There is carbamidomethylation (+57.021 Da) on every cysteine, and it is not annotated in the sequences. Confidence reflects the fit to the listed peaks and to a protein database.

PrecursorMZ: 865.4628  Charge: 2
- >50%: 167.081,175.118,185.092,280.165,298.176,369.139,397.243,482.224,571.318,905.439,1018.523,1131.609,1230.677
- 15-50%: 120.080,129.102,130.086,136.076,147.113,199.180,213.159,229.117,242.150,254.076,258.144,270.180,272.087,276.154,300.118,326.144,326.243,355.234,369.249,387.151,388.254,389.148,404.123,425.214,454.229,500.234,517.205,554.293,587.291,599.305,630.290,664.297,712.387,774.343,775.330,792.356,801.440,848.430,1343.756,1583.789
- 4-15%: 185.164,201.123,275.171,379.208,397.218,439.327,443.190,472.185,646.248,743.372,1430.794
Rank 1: SDPSIVLLLQCDIQ[+0.9840]K (confidence 0.85) / SDPSIVLLLQ[+0.9840]CDIQK (confidence 0.10)
These differ only in where the modification sits.
Modifications: deamidation on Q14
Matched intensity: 58%
Backbone bonds with an ion: 10 of 14
Source protein: Visinin-like protein 1 (VSNL1, P62760)
Taxon: Homo sapiens
Measured neutral mass: 1728.911 Da
Order taken from the database: S1-P3, C11-I13
Peak assignments, taking the likeliest candidate:
| m/z | ion |
|---|---|
| 129.102 | y1-H2O |
| 130.086 | y1-NH3 |
| 147.113 | y1 |
| 258.144 | y2-H2O |
| 276.154 | y2 |
| 280.165 | internal PSI-H2O |
| 298.176 | internal PSI |
| 300.118 | b3 |
| 326.243 | internal IVL |
| 355.234 | internal LLQ |
| 369.139 | b4-H2O |
| 387.151 | b4 |
| 389.148 | internal CDI |
| 397.243 | internal PSIV |
| 404.123 | internal QCD |
| 439.327 | internal IVLL |
| 482.224 | b5-H2O |
| 500.234 | b5 |
| 517.205 | internal LQCD |
| 599.305 | b6 |
| 664.297 | y5 |
| 712.387 | b7 |
| 774.343 | y6-H2O |
| 775.330 | y6-NH3 |
| 792.356 | y6 |
| 905.439 | y7 |
| 1018.523 | y8 |
| 1131.609 | y9 |
| 1230.677 | y10 |
| 1343.756 | y11 |
| 1430.794 | y12 |
| 1583.789 | b14 |

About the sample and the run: Biological source: Homo sapiens. Conditions of this sample: clinical group: histologically normal; time: fetal; material: brain; extract: basic reversed-phase peptide fractionation; method: basic reversed-phase fractionation, LTQ Orbitrap Elite; fraction: 16. Proteins were cut into peptides with trypsin. Fragmentation type: HCD.